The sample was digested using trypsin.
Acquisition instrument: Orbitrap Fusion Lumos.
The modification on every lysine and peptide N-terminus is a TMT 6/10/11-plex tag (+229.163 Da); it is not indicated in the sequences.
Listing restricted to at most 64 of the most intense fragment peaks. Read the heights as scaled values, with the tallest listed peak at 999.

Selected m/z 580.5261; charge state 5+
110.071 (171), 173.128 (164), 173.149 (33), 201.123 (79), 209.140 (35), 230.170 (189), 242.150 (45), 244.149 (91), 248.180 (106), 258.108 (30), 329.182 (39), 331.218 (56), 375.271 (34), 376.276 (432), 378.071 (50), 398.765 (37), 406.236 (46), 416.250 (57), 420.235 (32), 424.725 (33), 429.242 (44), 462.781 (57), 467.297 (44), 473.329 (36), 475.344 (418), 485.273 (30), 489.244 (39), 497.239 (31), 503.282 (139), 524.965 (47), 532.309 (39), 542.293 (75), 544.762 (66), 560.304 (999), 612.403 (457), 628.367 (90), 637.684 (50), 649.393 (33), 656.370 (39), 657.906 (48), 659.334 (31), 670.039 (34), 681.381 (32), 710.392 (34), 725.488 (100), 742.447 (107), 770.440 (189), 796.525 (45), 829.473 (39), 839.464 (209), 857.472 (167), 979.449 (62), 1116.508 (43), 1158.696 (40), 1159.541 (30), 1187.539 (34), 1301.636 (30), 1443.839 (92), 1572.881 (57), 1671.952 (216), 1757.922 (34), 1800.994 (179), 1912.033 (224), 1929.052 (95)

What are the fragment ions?
110.071 imm(H), 173.128 internal LS-CO, 201.123 internal LS, 230.170 intact tag, 242.150 internal LQ, 258.108 internal QE, 329.182 internal SLQ, 376.276 y1, 398.765 y5^2, 416.250 b1, 467.297 y6^2, 475.344 y2, 485.273 b2-H2O, 503.282 b2, 524.965 y11^3, 532.309 a3, 542.293 b3-H2O, 560.304 b3, 612.403 y3, 649.393 y9-NH3^2, 657.906 y9^2, 681.381 y15^3, 710.392 y16^3, 725.488 y4, 742.447 a5, 770.440 b5, 796.525 y5, 829.473 a6, 839.464 b6-H2O, 857.472 b6, 1158.696 y8, 1443.839 y10, 1572.881 y11, 1671.952 y12, 1800.994 y13, 1912.033 y14-NH3, 1929.052 y14

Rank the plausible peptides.
1. WSGPLSLQEVEERPQHALHVK [99%]